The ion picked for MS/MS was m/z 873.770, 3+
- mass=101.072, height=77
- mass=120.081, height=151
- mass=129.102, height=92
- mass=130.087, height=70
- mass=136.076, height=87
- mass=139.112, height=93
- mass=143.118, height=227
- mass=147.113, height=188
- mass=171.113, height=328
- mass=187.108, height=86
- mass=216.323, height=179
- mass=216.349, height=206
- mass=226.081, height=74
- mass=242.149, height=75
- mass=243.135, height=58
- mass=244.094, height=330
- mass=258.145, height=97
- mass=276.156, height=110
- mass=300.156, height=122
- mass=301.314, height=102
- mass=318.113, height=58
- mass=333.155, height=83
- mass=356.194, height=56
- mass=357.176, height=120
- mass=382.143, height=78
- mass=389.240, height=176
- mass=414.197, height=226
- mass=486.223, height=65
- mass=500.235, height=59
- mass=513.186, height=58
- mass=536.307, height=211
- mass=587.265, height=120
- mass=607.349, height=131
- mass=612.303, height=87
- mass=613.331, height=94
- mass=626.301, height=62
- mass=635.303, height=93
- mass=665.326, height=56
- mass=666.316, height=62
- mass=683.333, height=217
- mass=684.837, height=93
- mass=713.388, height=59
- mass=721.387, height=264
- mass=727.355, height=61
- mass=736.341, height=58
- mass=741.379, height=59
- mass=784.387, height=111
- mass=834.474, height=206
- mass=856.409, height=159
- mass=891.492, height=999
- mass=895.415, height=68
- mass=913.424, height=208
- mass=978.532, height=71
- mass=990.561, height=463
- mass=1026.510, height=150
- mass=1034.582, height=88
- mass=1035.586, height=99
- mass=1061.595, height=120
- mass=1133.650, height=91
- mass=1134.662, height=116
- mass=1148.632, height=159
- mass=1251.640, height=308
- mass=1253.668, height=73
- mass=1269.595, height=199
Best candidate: AVENPTATEIQDVCSAVGLNAFLEK
Probability: 99%
Close rivals: -
Formula: C113H183N29O40S
Monoisotopic mass: 2618.2898 Da
Bonds covered: 21 of 24
Order not fixed by the main ion series: A1-V2, P5-T6, Q11-D12
Annotated peaks: y8 at 891.492; y9 at 990.561; EN internal at 244.094; b2 at 171.113; y12 at 1251.640; y6 at 721.387; a2 at 143.118; b4 at 414.197; b7 at 683.333; y4 at 536.307; b9 at 913.424; y7 at 834.474; b12 at 1269.595; y1 at 147.113; y3 at 389.240; y11 at 1148.632; Imm-F at 120.081; b10 at 1026.510; y5 at 607.349; b3 at 300.156; IQD internal at 357.176; y10 at 1061.595; b8 at 784.387; y2 at 276.156; y2-H2O at 258.145; y1-H2O at 129.102; b6 at 612.303; NAF internal at 333.155; Imm-Q at 101.072; IQ internal at 242.149; EN-H2O internal at 226.081; y1-NH3 at 130.087; b9-H2O at 895.415; PTATE internal at 500.235; DVC internal at 318.113; EI internal at 243.135; GLNA internal at 356.194; b7-H2O at 665.326

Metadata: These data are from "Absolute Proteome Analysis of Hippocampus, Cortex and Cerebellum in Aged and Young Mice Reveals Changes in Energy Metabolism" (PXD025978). The biological source of the sample is Mus musculus. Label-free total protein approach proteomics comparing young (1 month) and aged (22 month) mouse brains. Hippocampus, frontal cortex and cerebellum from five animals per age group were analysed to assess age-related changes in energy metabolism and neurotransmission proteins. Sample details: strain: C57BL/10J; extract: SDS lysate, MED FASP LysC and trypsin digest. The peptides come from proteins digested with trypsin. Instrument: Q Exactive HF (fragmentation by HCD).